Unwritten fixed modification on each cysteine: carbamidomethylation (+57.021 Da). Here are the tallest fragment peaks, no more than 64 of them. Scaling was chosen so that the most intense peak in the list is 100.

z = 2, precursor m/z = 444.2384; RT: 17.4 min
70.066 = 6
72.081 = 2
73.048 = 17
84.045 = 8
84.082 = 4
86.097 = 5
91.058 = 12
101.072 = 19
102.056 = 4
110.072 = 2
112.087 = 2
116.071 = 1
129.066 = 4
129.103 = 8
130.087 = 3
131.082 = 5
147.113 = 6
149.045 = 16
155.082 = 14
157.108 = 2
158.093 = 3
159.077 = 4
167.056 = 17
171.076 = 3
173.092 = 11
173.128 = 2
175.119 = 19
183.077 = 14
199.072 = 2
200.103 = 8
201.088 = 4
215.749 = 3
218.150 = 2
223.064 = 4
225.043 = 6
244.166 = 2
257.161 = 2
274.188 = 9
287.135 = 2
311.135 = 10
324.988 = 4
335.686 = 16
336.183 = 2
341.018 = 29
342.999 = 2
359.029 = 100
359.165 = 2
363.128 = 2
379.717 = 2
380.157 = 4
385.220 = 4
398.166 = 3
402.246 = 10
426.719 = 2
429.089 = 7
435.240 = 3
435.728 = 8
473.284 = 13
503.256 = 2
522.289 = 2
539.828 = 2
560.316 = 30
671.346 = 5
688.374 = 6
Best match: RLDEQAR, doubtful, 35%; else AGAGAAGTGVR, doubtful, 20%
Fragment annotation for the first candidate: 84.045: imm. E-H2O; 86.097: imm. L/I; 101.072: imm. Q; 102.056: imm. E; 112.087: imm. R-NH3; 157.108: y1-H2O; 158.093: y1-NH3; 175.119: y1; 385.220: b3; 435.240: precursor-H2O^2; 435.728: precursor-NH3^2; 503.256: y4

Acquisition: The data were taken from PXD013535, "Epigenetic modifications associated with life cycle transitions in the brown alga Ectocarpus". The sample analysed here came from Ectocarpus siliculosus. Recorded for this sample: strain: Ec32; material: histones from isolated nuclei; extract: acid-extracted histones, SDS-PAGE gel band, protease digest. Protease: trypsin. The instrument was Q Exactive HF-X, and the fragmentation method was HCD.